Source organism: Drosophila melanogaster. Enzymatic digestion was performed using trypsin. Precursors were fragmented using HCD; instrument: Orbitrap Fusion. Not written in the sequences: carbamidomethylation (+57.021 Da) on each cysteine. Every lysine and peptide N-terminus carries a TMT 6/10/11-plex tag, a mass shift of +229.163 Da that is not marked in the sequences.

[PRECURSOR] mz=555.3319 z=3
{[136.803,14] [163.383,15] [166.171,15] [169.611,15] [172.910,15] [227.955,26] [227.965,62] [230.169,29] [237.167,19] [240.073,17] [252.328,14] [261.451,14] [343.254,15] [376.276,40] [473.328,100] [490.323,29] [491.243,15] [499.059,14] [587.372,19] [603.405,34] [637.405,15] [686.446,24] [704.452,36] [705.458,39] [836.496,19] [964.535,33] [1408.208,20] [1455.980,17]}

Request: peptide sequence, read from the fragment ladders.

The precursor is at m/z 555.3319, its charge is 3+, and its neutral mass is 1662.974 Da.

Series: y; read from: C-terminus; start: water plus a proton (19.018):
y1 376.276: +357.258 = K(+229.16)
y2 473.328: +97.052 = P
y3 587.372: +114.044 = N
Subtract the last y ion from the whole peptide (MH+): 1076.61 = a gap, not read here

b series read N-terminus first; origin at a proton (1.007):
b1 343.254: +342.247 = L/I with the terminal +229.16
b2 490.323: +147.069 = F
b3 603.405: +113.082 = L/I
b4 704.452: +101.047 = T
b6 964.535: +260.083 = tentatively E + M, order unknown

b 964.535 plus y 587.372 differs from the neutral mass plus two protons by 113.08 = L/I

Putting the steps together: LFLT<gap 260.083>LNPK. This is not a full sequence. Mass does not tell L from I, so L stands for either.

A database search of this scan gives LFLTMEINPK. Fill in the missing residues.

260.083 = ME (calculated 260.083)
Calculated mass 1662.978 Da; observed 1662.974 Da.

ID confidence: firm, 99%
Ions assigned: 473.33 y2+, 376.28 y1+, 704.45 b4+, 603.41 b3+, 964.54 b6+, 490.32 b2+, 230.17 tag ion, 686.45 b4-H2O+, 587.37 y3+, 237.17 y2++, 343.25 b1+